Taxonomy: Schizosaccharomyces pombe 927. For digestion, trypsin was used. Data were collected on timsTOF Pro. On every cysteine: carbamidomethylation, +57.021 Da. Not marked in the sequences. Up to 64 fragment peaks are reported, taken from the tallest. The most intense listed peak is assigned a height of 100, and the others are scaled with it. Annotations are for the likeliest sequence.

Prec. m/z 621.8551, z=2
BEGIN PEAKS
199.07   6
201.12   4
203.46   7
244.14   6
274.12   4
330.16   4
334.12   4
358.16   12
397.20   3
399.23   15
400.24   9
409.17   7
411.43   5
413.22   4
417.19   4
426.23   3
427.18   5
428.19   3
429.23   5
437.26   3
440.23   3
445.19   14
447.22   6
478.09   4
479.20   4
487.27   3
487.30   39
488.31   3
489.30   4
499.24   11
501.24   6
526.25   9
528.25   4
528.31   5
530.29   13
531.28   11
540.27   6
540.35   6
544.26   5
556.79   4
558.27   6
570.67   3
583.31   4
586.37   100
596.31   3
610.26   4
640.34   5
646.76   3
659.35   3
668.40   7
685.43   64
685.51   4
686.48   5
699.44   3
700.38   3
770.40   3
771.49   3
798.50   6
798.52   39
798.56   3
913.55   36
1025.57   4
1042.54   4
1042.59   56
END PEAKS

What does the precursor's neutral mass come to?
Mass (neutral) 1241.696 Da, computed as (m/z − 1.00728) × 2.

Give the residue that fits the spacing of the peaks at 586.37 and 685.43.
Taking the difference yields 99.06, in agreement with valine (V), residue mass 99.07.

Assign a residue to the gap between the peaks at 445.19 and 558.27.
Here the gap is 113.08, a match for leucine or isoleucine (L/I) with its residue mass of 113.08.

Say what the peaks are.
y5 at 586.37 | y6 at 685.43 | y9 at 1042.59 | y7 at 798.52 | y4 at 487.30 | y8 at 913.55 | y3-NH3 at 399.23 | b4 at 445.19 | int(IED) at 358.16 | y6-NH3 at 668.40 | b5 at 558.27 | b5-H2O at 540.27 | b4-H2O at 427.18 | b3 at 330.16 | b2 at 201.12 | y9-NH3 at 1025.57

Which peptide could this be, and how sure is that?
SIEDLVVALQR
Estimated probability: 99%
Next best: none in contention

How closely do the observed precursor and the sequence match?
Using the theoretical m/z of 621.8563, one obtains an error of -1.9 ppm.

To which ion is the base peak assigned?
m/z 586.37 is identified as y5, representing the last 5 residues (VALQR), charge 1+.